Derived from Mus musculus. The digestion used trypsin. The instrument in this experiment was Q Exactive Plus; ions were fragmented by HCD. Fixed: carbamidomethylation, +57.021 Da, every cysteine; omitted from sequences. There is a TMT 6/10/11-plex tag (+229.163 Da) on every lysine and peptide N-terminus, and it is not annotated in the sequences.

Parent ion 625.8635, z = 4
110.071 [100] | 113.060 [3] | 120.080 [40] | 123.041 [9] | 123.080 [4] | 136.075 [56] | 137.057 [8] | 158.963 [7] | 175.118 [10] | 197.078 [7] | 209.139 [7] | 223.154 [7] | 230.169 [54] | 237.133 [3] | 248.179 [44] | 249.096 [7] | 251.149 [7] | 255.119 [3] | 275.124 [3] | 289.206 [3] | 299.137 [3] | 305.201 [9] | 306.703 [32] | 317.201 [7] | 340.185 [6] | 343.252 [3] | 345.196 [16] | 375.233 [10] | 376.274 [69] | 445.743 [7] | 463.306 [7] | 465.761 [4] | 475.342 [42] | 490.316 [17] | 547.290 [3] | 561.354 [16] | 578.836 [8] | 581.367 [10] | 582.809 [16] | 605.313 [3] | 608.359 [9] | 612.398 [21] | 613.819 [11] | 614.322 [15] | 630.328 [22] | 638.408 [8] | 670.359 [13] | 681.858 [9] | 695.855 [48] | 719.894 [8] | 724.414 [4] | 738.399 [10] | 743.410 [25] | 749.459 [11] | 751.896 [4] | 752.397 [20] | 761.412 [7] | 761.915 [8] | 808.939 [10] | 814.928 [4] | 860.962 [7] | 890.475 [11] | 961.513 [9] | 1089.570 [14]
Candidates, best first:
1. SPSELFAQHIVTIVHHVK (99%)
Modified residues: only the fixed ones; Monoisotopic mass: 2499.4368 Da; Share of listed intensity explained: 58%; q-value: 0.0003; Protein: Thyroid hormone receptor-associated protein 3 (Thrap3, Q569Z6); Position in protein: 619-636
Assigned peaks: Imm-H (110.071), Imm-F (120.080), internal VH-CO (209.139), internal HI-CO (223.154), intact tag (230.169), internal VH (237.133), internal HI (251.149), internal HH (275.124), a1 (289.206), y3 2+ (306.703), b1 (317.201), y4 2+ (375.233), y1 (376.274), y2 (475.342), y8 2+ (581.367), y3 (612.398), b9 2+ (613.819), b9 2+ isotope (614.322), b4 (630.328), b10 2+ (670.359), b11 2+ (719.894), b5 (743.410), y4 (749.459), b12-H2O 2+ (761.412), b12-H2O 2+ isotope (761.915), b6 (890.475), b7 (961.513), b8 (1089.570)